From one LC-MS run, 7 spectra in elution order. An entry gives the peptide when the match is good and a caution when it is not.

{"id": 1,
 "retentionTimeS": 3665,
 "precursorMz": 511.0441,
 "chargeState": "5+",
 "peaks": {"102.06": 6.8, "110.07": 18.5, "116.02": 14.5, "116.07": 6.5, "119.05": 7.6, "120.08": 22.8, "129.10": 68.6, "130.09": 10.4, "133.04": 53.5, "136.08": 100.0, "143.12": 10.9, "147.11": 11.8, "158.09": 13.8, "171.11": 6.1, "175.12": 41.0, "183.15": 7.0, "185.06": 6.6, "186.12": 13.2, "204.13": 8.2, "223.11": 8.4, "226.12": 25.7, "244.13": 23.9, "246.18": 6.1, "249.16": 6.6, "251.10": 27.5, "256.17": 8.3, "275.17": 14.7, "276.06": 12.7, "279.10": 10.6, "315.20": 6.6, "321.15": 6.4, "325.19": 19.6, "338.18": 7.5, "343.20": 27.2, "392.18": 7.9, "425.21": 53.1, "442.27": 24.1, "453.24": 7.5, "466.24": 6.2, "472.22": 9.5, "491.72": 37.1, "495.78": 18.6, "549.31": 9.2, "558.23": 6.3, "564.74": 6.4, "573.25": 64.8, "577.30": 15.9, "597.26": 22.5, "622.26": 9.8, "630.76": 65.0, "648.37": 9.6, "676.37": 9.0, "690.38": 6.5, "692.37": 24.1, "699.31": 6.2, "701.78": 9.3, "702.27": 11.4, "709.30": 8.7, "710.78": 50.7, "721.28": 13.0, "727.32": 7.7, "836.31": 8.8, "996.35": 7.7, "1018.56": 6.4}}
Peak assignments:
  175.12 y1 +R
  338.18 y2 +Y
  425.21 y3 +S
  597.26 y5 +GD
  491.72 y8++ +NRD
  573.25 y9++ +Y
  630.76 y10++ +D
  710.78 y11++ +C(+57.02)
  244.13 b2 +DK
  343.20 b3 +V
  442.27 b4 +V
  453.24 b8++
  1018.56 b9 +L
  158.09 y1-NH3
  321.15 y2-NH3
  564.74 y9-NH3++
  622.26 y10-NH3++
  701.78 y11-H2O++
  702.27 y11-NH3++
  226.12 b2-H2O
  325.19 b3-H2O
  315.20 a3
  186.12 int GK
  223.11 int SY-CO
  251.10 int SY
  256.17 int VVG
  276.06 int C(+57.02)D
  279.10 int DY
  392.18 int DYL
  133.04 immonium C(cam)
  136.08 immonium Y
Candidates, best first:
1) DKVVGKDYLLC(+57.02)DYNRDGDSYR: 0.99
Intensity explained: 66%
From protein: F-actin-capping protein subunit beta (CAPZB, P47756)
Location: 52-72
Observed mass: 2550.184 Da

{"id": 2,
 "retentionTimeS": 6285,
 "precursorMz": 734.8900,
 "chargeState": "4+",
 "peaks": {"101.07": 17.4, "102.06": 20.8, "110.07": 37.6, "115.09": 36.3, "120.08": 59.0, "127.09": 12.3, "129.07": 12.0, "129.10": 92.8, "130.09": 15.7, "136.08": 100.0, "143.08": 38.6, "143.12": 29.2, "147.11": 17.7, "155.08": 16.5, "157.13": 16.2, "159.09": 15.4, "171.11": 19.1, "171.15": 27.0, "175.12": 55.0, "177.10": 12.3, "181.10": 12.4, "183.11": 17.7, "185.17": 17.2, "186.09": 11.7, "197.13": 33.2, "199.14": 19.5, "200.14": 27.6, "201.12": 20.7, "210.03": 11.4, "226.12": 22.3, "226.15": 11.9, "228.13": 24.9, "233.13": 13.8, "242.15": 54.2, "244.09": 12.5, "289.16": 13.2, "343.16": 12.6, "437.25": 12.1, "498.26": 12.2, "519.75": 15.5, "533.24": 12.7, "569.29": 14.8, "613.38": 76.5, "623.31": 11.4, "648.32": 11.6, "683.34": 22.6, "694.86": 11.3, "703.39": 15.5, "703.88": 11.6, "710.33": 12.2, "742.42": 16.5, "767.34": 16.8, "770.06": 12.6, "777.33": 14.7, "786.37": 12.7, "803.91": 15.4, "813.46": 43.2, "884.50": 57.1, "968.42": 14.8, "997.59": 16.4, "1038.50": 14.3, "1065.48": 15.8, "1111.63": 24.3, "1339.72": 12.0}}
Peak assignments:
  175.12 y1 +R
  289.16 y2 +N
  613.38 y5 +PKV
  742.42 y6 +E
  813.46 y7 +A
  884.50 y8 +A
  997.59 y9 +L
  1111.63 y10 +N
  1339.72 y12 +DI
  228.13 int VAG
  242.15 int AVA
  343.16 int DIN
  101.07 immonium Q
  102.06 immonium E
Candidates, best first:
1) (+42.01)-AAVAGEDGRMIASQVVDINLAAEPKVNR: 0.90
Intensity explained: 29%
Observed mass: 2935.531 Da

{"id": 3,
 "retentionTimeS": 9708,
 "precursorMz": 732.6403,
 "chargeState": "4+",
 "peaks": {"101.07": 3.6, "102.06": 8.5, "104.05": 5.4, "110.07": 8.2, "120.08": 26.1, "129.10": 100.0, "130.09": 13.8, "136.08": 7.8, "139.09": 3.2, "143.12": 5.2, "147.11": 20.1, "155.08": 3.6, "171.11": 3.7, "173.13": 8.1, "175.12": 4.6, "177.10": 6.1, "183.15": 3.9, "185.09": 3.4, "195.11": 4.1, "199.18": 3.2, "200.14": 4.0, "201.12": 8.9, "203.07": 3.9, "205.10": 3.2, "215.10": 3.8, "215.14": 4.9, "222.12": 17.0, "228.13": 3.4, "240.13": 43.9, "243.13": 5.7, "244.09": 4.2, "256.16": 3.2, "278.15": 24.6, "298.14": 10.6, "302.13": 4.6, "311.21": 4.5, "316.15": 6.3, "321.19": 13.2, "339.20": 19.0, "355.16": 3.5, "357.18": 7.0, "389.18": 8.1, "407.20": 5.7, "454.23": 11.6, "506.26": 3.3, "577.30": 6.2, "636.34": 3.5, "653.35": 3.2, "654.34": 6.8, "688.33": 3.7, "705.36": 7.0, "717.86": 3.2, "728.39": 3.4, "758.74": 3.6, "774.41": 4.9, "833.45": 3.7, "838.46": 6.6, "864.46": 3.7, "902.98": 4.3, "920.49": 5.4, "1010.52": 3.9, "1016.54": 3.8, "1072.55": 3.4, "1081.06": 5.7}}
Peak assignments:
  147.11 y1 +K
  278.15 y2 +M
  407.20 y3 +E
  506.26 y4 +V
  577.30 y5 +A
  705.36 y6 +Q
  833.45 y7 +K
  920.49 y8 +S
  653.35 y11++ +KEQ
  717.86 y12++ +E
  774.41 y13++ +I
  838.46 y14++ +K
  902.98 y15++ +E
  1016.54 y17++ +NL
  1081.06 y18++ +E
  758.74 y19+++ +L
  240.13 b2 +(-17.03)-QK
  339.20 b3 +V
  454.23 b4 +D
  654.34 b6 +SL
  1010.52 b9 +LEN
  129.10 y1-H2O
  130.09 y1-NH3
  389.18 y3-H2O
  688.33 y6-NH3
  1072.55 y18-NH3++
  222.12 b2-H2O
  321.19 b3-H2O
  636.34 b6-H2O
  311.21 a3
  728.39 precursor-NH3++++
  143.12 int AV-CO
  171.11 int AV
  173.13 int SL-CO
  200.14 int NL-CO
  201.12 int SL
  203.07 int DS
  215.10 int VD
  215.14 int LE-CO
  228.13 int NL
  243.13 int LE
  244.09 int EN
  298.14 int DSL-H2O
  302.13 int VDS
  316.15 int DSL
  357.18 int LEN
  101.07 immonium Q
  102.06 immonium E
  104.05 immonium M
Candidates, best first:
1) (-17.03)-QKVDSLLENLEKIEKEQSKQAVEMK: 0.99
Intensity explained: 84%
From protein: Heterogeneous nuclear ribonucleoproteins C1/C2 (HNRNPC, P07910)
Location: 205-229
Observed mass: 2926.532 Da

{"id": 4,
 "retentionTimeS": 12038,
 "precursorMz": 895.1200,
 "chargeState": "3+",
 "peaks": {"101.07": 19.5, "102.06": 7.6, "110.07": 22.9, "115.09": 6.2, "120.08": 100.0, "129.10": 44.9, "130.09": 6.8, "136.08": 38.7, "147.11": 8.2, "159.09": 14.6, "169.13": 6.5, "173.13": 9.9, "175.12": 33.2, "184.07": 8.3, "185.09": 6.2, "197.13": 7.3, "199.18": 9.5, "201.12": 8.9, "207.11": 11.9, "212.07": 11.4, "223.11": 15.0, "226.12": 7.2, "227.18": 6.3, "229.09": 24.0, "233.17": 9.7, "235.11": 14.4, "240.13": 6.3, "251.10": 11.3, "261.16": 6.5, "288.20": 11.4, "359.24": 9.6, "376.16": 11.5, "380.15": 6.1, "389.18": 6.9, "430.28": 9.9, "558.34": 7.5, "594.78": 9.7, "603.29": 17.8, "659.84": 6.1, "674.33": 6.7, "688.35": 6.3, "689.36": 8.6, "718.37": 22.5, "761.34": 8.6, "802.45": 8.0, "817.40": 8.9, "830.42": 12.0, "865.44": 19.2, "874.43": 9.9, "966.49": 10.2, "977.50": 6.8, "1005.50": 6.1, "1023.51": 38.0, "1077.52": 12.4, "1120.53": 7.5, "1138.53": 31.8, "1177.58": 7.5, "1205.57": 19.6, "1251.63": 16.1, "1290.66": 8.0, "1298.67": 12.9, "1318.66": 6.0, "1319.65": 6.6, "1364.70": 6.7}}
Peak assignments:
  175.12 y1 +R
  288.20 y2 +L
  359.24 y3 +A
  430.28 y4 +A
  558.34 y5 +Q
  718.37 y6 +C(+57.02)
  865.44 y7 +F
  966.49 y8 +T
  1023.51 y9 +G
  1138.53 y10 +D
  1251.63 y11 +L
  1364.70 y12 +L
  229.09 b2 +NN
  376.16 b3 +F
  688.35 b6 +GVR
  817.40 b7 +E
  1077.52 b9 +PY
  1205.57 b10 +Q
  603.29 b10++
  1318.66 b11 +I
  659.84 b11++
  1005.50 y9-H2O
  1120.53 y10-H2O
  212.07 b2-NH3
  594.78 b10-NH3++
  1177.58 a10
  1290.66 a11
  199.18 int IL-CO
  227.18 int IL
  389.18 int PYQ
  101.07 immonium Q
  102.06 immonium E
  120.08 immonium F
  136.08 immonium Y
Candidates, best first:
1) NNFGVREPYQILLDGTFC(+57.02)QAALR isolated at M+1: 0.90
Intensity explained: 64%
From protein: rRNA-processing protein UTP23 homolog (UTP23, Q9BRU9)
Location: 18-40
Observed mass: 2682.338 Da (M+1 peak)

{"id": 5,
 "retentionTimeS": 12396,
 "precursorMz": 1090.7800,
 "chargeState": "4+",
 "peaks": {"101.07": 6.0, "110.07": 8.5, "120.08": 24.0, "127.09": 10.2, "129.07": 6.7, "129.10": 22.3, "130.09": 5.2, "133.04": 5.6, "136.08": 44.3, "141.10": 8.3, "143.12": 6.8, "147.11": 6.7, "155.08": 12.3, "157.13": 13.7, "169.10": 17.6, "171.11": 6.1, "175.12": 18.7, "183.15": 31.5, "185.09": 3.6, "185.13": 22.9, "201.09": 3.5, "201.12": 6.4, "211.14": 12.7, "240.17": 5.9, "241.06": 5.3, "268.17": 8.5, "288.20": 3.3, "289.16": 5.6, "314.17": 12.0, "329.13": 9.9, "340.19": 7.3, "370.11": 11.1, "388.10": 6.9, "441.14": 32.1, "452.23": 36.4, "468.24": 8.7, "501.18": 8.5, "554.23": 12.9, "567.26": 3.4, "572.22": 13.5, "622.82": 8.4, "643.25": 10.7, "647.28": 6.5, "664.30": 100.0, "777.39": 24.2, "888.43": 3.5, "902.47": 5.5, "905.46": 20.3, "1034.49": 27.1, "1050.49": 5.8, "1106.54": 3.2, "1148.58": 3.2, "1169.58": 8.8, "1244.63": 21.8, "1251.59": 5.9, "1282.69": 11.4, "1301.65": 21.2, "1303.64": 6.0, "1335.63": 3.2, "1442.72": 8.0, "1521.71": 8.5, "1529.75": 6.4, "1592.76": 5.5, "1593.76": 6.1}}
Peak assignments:
  175.12 y1 +R
  289.16 y2 +N
  452.23 y3 +Y
  567.26 y4 +D
  664.30 y5 +P
  777.39 y6 +L
  905.46 y7 +Q
  1034.49 y8 +E
  1244.63 y10 +PI
  622.82 y10++
  1301.65 y11 +G
  1521.71 y13 +GY
  1592.76 y14 +A
  185.13 b2 +IA
  314.17 b3 +E
  1282.69 b12
  1442.72 b13 +C(+57.02)
  1529.75 b14 +S
  1106.54 b19++
  647.28 y5-NH3
  888.43 y7-NH3
  902.47 b16-NH3++
  157.13 a2
  127.09 int GP-CO
  129.07 int AG
  141.10 int PA-CO
  143.12 int AV-CO
  155.08 int GP
  169.10 int PA
  171.11 int AV
  183.15 int PI-CO
  201.09 int AE
  211.14 int PI
  268.17 int PAV
  329.13 int C(+57.02)PA
  340.19 int PIE
  468.24 int PIEQ
  101.07 immonium Q
  133.04 immonium C(cam)
  136.08 immonium Y
  1593.76 y14 isotope
Candidates, best first:
1) IAEVDASVVREIC(+57.02)SKYIYDQC(+57.02)PAVAGYGPIEQLPDYNR isolated at M+1: 0.60
2) IAEVDASVVREIC(+57.02)SKYIYDQ(+0.98)C(+57.02)PAVAGYGPIEQLPDYNR: 0.30
From protein: Cytochrome b-c1 complex subunit 1, mitochondrial (UQCRC1, P31930)
Location: 433-470
Observed mass: 4359.091 Da (M+1 peak)

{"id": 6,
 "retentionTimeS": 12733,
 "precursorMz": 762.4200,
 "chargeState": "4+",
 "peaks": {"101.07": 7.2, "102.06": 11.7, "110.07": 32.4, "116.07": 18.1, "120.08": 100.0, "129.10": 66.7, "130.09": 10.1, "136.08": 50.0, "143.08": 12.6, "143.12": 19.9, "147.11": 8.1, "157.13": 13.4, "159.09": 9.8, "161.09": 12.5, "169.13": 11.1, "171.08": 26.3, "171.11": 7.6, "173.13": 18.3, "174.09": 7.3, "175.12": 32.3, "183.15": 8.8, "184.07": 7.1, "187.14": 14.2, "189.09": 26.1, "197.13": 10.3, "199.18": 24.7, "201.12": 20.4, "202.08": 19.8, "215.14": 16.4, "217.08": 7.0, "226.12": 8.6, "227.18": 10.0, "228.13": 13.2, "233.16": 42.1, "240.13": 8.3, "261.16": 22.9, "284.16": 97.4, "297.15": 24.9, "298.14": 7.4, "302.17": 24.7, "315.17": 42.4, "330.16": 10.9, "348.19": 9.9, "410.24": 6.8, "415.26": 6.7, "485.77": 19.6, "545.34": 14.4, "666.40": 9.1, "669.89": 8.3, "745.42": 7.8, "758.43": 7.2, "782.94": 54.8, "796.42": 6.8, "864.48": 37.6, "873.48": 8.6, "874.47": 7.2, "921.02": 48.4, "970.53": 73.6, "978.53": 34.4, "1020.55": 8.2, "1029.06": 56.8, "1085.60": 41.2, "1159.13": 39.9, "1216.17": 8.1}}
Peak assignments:
  175.12 y1 +R
  545.34 y4 +KIE
  745.42 y6 +AE
  873.48 y8 +GA
  970.53 y9 +P
  485.77 y9++
  669.89 y12++ +RVI
  782.94 y14++ +PE
  864.48 y15++ +Y
  921.02 y16++ +L
  978.53 y17++ +D
  1029.06 y18++ +T
  1085.60 y19++ +L
  1159.13 y20++ +F
  189.09 b2 +ST
  302.17 b3 +L
  415.26 b4 +I
  1020.55 y18-NH3++
  171.08 b2-H2O
  284.16 b3-H2O
  161.09 a2
  143.08 int AA
  173.13 int SL-CO
  174.09 int NS-CO
  184.07 int NS-H2O
  187.14 int TL-CO
  197.13 int TL-H2O
  199.18 int LI-CO
  201.12 int SL
  202.08 int NS
  215.14 int TL
  217.08 int TD
  226.12 int PGA
  227.18 int LI
  228.13 int IN
  233.16 int LF-CO
  261.16 int LF
  297.15 int PGAA
  315.17 int INS
  330.16 int LTD
  348.19 int SLF
  102.06 immonium E
  120.08 immonium F
  136.08 immonium Y
Candidates, best first:
1) STLINSLFLTDLYPERVIPGAAEKIER isolated at M+1: 0.70
2) STLIN(+0.98)SLFLTDLYPERVIPGAAEKIER: 0.20
From protein: Septin-2 (SEPTIN2, Q15019)
Location: 51-77
Observed mass: 3045.651 Da (M+1 peak)

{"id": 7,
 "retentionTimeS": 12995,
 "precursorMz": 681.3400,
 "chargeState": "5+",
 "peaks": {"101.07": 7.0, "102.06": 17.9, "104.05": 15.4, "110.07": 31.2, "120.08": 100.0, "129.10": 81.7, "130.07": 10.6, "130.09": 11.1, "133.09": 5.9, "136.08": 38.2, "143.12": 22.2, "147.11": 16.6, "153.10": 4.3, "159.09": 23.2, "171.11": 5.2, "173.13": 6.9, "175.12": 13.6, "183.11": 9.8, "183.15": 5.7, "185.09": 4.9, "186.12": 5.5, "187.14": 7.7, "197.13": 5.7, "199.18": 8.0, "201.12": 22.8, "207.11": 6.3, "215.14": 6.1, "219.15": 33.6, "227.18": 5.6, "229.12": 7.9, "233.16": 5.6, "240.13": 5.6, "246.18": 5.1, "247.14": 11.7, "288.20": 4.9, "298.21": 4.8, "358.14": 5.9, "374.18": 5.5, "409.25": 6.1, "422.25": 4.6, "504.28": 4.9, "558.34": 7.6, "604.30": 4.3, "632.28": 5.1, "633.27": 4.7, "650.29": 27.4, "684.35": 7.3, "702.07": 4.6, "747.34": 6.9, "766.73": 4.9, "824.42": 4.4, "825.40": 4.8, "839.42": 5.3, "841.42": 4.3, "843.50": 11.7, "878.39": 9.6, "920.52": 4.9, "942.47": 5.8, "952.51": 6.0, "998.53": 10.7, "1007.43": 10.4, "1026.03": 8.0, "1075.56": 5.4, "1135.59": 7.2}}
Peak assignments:
  147.11 y1 +K
  246.18 y2 +V
  409.25 y3 +Y
  998.53 y8
  1135.59 y9 +H
  1026.03 y17++
  684.35 y17+++
  1075.56 y18++ +V
  650.29 b5
  747.34 b6 +P
  374.18 b6++
  878.39 b7 +M
  1007.43 b8 +E
  129.10 y1-H2O
  130.09 y1-NH3
  632.28 b5-H2O
  633.27 b5-NH3
  143.12 int GL-CO
  171.11 int GL
  187.14 int LT-CO
  197.13 int LT-H2O
  201.12 int EV-CO
  215.14 int LT
  219.15 int VF-CO
  229.12 int EV
  247.14 int VF
  101.07 immonium Q
  102.06 immonium E
  104.05 immonium M
  110.07 immonium H
  120.08 immonium F
  136.08 immonium Y
Candidates, best first:
1) KFMQDPMEVFVDDETKLTLHGLQQYYVK: 0.90
Intensity explained: 72%
From protein: ATP-dependent RNA helicase DDX39A (DDX39A, O00148)
Location: 240-267
Observed mass: 3401.664 Da

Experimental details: Species sampled: Homo sapiens. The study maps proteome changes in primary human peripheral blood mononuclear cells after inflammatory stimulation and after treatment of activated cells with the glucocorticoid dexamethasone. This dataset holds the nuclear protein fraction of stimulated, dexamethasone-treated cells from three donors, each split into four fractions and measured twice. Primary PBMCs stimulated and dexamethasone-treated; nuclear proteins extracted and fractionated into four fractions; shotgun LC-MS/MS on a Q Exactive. Conditions of this sample: material: peripheral blood mononuclear cells; treatment: inflammatory stimulation plus dexamethasone; extract: nuclear proteins; method: Q Exactive LC-MS/MS. Proteolysis was carried out with trypsin. The fragmentation method was HCD.